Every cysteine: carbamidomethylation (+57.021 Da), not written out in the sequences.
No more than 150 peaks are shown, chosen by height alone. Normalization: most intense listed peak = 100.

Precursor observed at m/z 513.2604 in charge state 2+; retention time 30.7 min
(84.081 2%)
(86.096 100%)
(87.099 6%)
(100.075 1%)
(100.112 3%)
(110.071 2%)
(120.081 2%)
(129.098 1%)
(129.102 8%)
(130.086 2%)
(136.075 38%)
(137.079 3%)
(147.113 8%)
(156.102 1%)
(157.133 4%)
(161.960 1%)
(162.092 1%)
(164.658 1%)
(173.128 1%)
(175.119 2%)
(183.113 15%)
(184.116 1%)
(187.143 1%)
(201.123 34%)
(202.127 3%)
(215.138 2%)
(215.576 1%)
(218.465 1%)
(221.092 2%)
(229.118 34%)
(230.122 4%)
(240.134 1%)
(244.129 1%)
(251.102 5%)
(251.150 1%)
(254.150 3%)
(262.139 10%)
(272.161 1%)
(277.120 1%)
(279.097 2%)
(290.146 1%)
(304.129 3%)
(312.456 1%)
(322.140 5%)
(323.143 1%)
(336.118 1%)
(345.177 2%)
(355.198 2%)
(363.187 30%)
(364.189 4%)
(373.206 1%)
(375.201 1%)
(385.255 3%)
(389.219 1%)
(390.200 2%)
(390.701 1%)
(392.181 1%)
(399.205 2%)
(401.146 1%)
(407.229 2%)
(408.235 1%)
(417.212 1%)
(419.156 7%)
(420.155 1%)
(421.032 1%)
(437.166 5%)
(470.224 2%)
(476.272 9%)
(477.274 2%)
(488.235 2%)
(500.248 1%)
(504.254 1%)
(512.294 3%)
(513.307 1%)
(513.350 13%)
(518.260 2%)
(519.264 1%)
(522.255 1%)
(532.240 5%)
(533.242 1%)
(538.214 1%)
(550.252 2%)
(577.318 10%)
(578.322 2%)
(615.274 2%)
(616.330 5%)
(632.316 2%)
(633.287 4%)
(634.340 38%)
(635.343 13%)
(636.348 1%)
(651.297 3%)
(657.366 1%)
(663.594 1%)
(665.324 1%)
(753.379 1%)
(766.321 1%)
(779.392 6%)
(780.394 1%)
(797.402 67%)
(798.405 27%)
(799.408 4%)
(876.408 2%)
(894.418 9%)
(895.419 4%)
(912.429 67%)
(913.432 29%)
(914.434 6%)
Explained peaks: y1+ at 147.11, y2+ at 262.14, y3+ at 363.19, y4+ at 476.27, y5+ at 577.32, y6+ at 634.34, y7+ at 797.40, y7++ at 399.21, y8+ at 912.43, b2+ at 229.12, b3+ at 392.18, b5+ at 550.25, y1-H2O+ at 129.10, y1-NH3+ at 130.09, y2-H2O+ at 244.13, y3-H2O+ at 345.18, y6-H2O+ at 616.33, y7-H2O+ at 779.39, y7-H2O++ at 390.20, y8-H2O+ at 894.42, b5-H2O+ at 532.24, a2+ at 201.12, a5+ at 522.26, precursor-H2O++ at 504.25, int(TI-CO) at 187.14, int(TI) at 215.14, int(YG) at 221.09, int(DY-CO) at 251.10, int(GTI-H2O) at 254.15, int(GTI) at 272.16, int(DY) at 279.10, int(YGT-H2O) at 304.13, int(YGT) at 322.14, int(DYG) at 336.12, int(GTIT) at 373.21, int(DYGT) at 437.17, K-NH3 immonium at 84.08, L/I immonium at 86.10, Y immonium at 136.08, L/I immonium 13C at 87.10, Y immonium 13C at 137.08, a2+ 13C at 202.13, b2+ 13C at 230.12, int(YGT) 13C at 323.14, y3+ 13C at 364.19, y7-H2O++ 13C at 390.70, y4+ 13C at 477.27, b5-H2O+ 13C at 533.24, y5+ 13C at 578.32, y6+ 13C at 635.34, y6+ 13C2 at 636.35, y7-H2O+ 13C at 780.39, y7+ 13C at 798.41, y7+ 13C2 at 799.41, y8-H2O+ 13C at 895.42, y8+ 13C at 913.43, y8+ 13C2 at 914.43
Proposed sequence: IDYGTITDK
Match probability: 99%
Mods: none
Theoretical neutral mass: 1024.5077 Da
Explained intensity: 86%
Bonds covered: 8 of 8
Order not fixed by the main ion series: none

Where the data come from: The sample analysed here came from Prevotella intermedia ATCC 25611 = DSM 20706. Protein digestion was performed with trypsin. Run on Orbitrap Fusion Lumos.